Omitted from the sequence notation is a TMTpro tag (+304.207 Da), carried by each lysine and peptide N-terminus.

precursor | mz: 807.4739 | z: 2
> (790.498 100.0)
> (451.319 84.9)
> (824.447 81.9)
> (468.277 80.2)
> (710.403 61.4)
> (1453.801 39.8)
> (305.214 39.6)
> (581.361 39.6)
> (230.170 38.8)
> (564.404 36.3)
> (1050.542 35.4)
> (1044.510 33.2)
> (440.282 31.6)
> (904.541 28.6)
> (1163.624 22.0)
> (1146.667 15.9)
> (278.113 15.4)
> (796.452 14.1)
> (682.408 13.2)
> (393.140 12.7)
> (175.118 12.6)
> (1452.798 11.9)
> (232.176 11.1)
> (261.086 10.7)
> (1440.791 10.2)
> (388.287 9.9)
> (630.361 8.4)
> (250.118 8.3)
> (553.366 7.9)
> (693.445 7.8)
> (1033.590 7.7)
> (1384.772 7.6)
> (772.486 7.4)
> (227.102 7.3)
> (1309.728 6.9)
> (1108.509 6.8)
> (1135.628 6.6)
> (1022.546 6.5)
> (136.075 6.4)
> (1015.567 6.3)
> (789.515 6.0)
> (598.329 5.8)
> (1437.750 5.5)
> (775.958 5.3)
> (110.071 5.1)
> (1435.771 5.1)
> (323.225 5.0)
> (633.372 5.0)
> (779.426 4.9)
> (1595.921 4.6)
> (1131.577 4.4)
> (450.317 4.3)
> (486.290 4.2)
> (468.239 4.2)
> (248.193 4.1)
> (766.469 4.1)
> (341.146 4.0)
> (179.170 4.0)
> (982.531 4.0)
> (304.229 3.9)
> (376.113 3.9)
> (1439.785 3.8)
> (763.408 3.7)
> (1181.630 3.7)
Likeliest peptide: YLENPEIK - firm
Molecular formula: C62[13C]14H122N12[15N]4O21
Calculated monoisotopic mass: 1612.9322 Da
Precursor error: +0.7 ppm
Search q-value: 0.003
Organism: Mus musculus
Precursor neutral mass: 1612.933 Da
Residues whose order the peaks leave open: none
Explained peaks:
y1: 451.319
y2: 564.404
y3: 693.445
y4: 790.498
y5: 904.541
y6: 1033.590
y7: 1146.667
b1: 468.277
b2: 581.361
b3: 710.403
b4: 824.447
b6: 1050.542
b7: 1163.624
y4-H2O: 772.486
y6-H2O: 1015.567
a1: 440.282
a2: 553.366
a3: 682.408
a4: 796.452
a6: 1022.546
a7: 1135.628
int. PE: 227.102
int. ENP: 341.146
immonium Y: 136.075
tag ion: 305.214

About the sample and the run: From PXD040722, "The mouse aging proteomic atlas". Sample: Mus musculus. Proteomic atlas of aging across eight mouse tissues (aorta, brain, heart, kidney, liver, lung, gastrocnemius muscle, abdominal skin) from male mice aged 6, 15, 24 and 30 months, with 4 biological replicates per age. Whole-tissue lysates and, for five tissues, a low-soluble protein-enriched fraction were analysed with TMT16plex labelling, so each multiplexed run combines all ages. Sample details: strain: C57BL/6J; genotype: wild type; mixed in run: ages 6, 15, 24 and 30 months. The peptides result from digestion with trypsin. What were the spectra measured on? Orbitrap Fusion Lumos.